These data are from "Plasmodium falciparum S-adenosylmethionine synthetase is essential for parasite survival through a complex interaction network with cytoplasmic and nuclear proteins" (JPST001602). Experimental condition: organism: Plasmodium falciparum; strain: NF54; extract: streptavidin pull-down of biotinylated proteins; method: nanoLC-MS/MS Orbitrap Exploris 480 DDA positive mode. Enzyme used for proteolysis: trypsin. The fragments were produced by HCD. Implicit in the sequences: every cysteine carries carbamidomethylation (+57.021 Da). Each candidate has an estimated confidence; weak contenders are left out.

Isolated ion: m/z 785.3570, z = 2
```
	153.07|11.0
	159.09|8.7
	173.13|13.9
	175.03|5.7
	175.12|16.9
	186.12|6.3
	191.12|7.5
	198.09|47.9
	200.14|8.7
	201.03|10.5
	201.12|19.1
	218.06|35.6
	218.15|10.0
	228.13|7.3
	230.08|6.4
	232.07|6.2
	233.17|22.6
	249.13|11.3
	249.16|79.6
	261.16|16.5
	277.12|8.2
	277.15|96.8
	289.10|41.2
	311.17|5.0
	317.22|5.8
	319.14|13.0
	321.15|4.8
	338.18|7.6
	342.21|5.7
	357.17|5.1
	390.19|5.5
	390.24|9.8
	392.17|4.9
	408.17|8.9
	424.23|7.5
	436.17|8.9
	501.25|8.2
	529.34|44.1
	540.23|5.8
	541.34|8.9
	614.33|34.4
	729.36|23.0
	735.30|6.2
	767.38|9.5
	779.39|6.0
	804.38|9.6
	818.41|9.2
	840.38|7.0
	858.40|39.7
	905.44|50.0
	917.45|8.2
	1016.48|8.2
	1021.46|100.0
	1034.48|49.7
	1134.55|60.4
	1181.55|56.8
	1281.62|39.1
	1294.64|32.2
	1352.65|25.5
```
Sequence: GCAFLYEDIYYR, probability 99%
Precursor mass error: +1.6 ppm; Bonds covered: 10 of 11
Assignments: y_1+ = 175.12; y_2+ = 338.18; y_3+ = 501.25; y_4+ = 614.33; y_5+ = 729.36; y_6+ = 858.40; y_7+ = 1021.46; y_8+ = 1134.55; y_9+ = 1281.62; y_10+ = 1352.65; b_2+ = 218.06; b_3+ = 289.10; b_4+ = 436.17; y_2-NH3+ = 321.15; y_6-H2O+ = 840.38; a_4+ = 408.17; internal-FLY = 424.23
Apparently also in the isolation window: LYLFESCEPTIAK, 2+, precursor 785.90. Ions: y_2+ = 218.15; b_2+ = 277.15; y_5+ = 529.34; y_8+ = 905.44; y_9+ = 1034.48; y_10+ = 1181.55; y_11+ = 1294.64